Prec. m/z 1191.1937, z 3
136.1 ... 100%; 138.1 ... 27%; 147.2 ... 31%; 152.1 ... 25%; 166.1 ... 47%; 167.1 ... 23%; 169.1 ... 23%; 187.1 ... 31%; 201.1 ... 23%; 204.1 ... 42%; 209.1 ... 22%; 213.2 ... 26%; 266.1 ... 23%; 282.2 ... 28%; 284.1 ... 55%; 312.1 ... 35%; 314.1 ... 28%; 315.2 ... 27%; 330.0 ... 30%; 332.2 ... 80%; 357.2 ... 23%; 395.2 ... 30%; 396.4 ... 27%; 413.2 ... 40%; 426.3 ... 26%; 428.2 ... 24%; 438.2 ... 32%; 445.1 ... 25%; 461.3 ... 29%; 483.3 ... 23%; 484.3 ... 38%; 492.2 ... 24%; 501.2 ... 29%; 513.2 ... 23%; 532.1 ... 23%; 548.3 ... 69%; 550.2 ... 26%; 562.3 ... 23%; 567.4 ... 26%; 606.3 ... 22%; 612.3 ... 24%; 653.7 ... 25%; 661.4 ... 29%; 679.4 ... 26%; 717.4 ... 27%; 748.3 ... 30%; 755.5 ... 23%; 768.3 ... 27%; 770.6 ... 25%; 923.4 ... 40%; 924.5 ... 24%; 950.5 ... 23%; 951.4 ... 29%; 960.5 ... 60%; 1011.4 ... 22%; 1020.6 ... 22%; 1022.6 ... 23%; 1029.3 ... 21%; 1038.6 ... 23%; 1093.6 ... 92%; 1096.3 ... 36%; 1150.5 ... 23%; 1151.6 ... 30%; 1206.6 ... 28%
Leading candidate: no peptide assigned

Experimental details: The sample comes from Mus musculus. What were the spectra measured on? Orbitrap Fusion Lumos. Fragment m/z values are accurate only to about 0.5.